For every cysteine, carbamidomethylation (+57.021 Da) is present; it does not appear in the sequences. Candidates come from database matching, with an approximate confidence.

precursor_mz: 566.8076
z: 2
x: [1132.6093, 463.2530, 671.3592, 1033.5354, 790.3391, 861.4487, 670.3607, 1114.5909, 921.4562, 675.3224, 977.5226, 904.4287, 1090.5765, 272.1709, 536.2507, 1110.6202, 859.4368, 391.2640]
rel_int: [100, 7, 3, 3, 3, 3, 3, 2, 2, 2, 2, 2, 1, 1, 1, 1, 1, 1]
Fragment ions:
ion	m/z
y2 +PR	272.1709
y6	670.3607
y9 +LLD(+21.98)	1033.5354
b4	463.2530
b8	861.4487
y7-NH3	790.3391
prec	1132.6093
Potential peptides:
* VLLDGVQNPR + a sodium ion in place of a proton (+21.982 Da) (site open) 0.40
Measured neutral mass: 1131.601 Da

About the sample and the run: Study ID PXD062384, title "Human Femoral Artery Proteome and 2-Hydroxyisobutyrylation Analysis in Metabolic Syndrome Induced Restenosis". The sample was taken from Homo sapiens. The protease here was trypsin. Measurements were performed with timsTOF Pro as the instrument. Charge deconvolution was applied to those fragments whose charge was readable.